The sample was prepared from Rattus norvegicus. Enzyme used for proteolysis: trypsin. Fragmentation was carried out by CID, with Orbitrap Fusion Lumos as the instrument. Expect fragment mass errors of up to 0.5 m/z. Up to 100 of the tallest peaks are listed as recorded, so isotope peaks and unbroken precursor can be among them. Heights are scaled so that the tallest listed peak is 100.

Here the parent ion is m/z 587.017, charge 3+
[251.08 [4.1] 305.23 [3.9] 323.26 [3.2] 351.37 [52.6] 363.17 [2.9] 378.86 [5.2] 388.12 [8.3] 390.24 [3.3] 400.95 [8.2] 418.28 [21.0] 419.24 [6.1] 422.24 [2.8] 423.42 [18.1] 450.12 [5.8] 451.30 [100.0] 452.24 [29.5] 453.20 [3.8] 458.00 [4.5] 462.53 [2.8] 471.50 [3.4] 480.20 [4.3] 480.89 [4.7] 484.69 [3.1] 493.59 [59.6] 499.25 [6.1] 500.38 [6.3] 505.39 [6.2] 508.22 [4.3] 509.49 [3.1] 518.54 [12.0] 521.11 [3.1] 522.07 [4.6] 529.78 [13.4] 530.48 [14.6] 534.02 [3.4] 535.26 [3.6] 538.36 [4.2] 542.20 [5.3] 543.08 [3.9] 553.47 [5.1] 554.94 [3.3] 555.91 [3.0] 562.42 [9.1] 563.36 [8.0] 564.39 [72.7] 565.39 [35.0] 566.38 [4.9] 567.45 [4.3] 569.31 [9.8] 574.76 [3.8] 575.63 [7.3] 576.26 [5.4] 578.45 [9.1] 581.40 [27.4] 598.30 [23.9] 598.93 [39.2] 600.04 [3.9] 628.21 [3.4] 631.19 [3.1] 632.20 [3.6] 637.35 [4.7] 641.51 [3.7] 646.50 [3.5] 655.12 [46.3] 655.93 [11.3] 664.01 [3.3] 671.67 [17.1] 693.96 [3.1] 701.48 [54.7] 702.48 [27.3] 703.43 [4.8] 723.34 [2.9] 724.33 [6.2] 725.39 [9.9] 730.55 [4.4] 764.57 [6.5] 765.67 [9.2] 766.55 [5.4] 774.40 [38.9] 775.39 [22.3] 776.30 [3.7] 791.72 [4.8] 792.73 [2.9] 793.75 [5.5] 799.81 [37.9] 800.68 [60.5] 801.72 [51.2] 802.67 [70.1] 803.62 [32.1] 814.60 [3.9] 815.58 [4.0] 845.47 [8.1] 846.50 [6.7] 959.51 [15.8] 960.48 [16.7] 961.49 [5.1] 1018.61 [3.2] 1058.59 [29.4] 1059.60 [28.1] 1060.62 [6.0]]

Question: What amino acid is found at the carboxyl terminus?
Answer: K, that is, lysine.

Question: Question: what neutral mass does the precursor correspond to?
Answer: Neutral mass: 1758.029 Da; formula: (m/z − 1.00728) × 3.

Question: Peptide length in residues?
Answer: It has 11 residues.

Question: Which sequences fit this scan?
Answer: (tmtpro)-ISGPDANVHLK(tmtpro)
Confidence: secure

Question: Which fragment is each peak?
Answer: 451.30 -> y1+; 564.39 -> y2+; 800.68 -> y4+; 493.59 -> y6++; 701.48 -> y3+; 351.37 -> y3++; 655.12 -> b10++; 774.40 -> b5+; 565.39 -> y2+ 13C; 452.24 -> y1+ 13C; 1058.59 -> b8+; 702.48 -> y3+ 13C; 598.30 -> b9++; 775.39 -> b5+ 13C; 418.28 -> b1+; 423.42 -> b6++; 671.67 -> y10++; 959.51 -> b7+; 529.78 -> b8++; 562.42 -> b3+; 388.12 -> b5++; 400.95 -> y4++; 845.47 -> b6+; 505.39 -> b2+; 419.24 -> b1+ 13C

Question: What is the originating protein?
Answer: AHNAK nucleoprotein (Ahnak, A0ABK0LFP9), residues 4716 to 4726.

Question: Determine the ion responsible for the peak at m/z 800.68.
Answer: The ion y4+ accounts for m/z 800.68: the last 4 residues (VHLK), charge 1+.